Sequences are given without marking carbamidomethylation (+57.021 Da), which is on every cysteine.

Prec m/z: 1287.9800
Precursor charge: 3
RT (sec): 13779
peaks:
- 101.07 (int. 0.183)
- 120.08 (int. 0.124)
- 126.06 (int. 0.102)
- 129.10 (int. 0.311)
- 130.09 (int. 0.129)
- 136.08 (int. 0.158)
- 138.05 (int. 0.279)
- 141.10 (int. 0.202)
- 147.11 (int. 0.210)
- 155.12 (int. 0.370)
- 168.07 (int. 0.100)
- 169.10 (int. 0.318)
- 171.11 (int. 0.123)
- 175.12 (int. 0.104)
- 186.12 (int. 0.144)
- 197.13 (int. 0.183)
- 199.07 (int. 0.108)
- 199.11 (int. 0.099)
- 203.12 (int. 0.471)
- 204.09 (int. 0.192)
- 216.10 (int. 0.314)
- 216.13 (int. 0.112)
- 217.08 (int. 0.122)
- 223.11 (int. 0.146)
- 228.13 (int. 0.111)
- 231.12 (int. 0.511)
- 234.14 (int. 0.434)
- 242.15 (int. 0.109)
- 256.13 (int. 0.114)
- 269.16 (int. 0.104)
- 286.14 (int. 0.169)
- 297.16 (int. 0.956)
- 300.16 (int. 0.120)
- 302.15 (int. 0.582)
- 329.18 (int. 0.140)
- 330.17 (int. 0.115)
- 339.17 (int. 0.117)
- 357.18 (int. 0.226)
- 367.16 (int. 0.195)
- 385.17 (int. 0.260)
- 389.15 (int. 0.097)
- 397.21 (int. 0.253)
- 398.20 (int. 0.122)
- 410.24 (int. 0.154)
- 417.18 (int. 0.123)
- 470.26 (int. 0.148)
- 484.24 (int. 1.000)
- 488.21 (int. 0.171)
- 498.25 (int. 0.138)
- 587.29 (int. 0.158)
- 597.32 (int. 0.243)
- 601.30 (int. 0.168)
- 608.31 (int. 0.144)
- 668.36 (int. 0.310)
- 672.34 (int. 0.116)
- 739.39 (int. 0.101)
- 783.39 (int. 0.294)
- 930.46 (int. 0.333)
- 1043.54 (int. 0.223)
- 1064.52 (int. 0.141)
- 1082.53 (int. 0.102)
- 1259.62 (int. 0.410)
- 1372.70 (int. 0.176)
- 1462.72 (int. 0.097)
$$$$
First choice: VMAVDALASSHPLSTPASEINTPAQISELFDAISYSK selected as M+1
Est. probability: 0.70
Close rivals: VMAVDALASSHPLSTPASEIN[Deamidated]TPAQISELFDAISYSK (0.15); VMAVDALASSHPLSTPASEINTPAQ[Deamidated]ISELFDAISYSK (0.05)
From protein: Aminopeptidase N (ANPEP, P15144)
Organism: Homo sapiens
Observed mass: 3860.918 Da (M+1 peak)
Annotation for the leading candidate: 484.24 is y4+, 297.16 is int. PAQ, 302.15 is b3+, 231.12 is b2+, 203.12 is a2+, 234.14 is y2+, 1259.62 is y11+, 930.46 is y8+, 169.10 is int. PA, 216.10 is int. NT, 129.10 is y1-H2O+, 668.36 is y6+, 783.39 is y7+, 385.17 is int. PASE, 397.21 is y3+, 597.32 is y5+, 357.18 is int. EIN, 1043.54 is y9+, 147.11 is y1+, 141.10 is int. PA-CO, 101.07 is imm. Q, 1372.70 is y12+, 286.14 is int. AVD, 136.08 is imm. Y, 587.29 is b6+, 410.24 is int. PAQI, 1064.52 is b11-H2O+, 329.18 is int. INT, 498.25 is int. PASEI, 130.09 is y1-NH3+, 120.08 is imm. F, 171.11 is int. AV, 398.20 is int. TPAQ, 217.08 is int. SE, 300.16 is int. DAL, 339.17 is int. EIN-H2O, 330.17 is int. SEI, 256.13 is int. PAS, 216.13 is y2-H2O+, 228.13 is int. IN, 242.15 is int. QI, 199.07 is int. SE-H2O, 1082.53 is b11+, 199.11 is y3++, 1462.72 is b15-H2O+

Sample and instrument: The sample derives from Homo sapiens. Experimental condition: material: fibroblast cells; treatment: interleukin 1-beta; extract: nuclear protein fraction; method: data-dependent LC-MS/MS, Q Exactive, label-free. The sample was digested using trypsin. Dissociation method: HCD.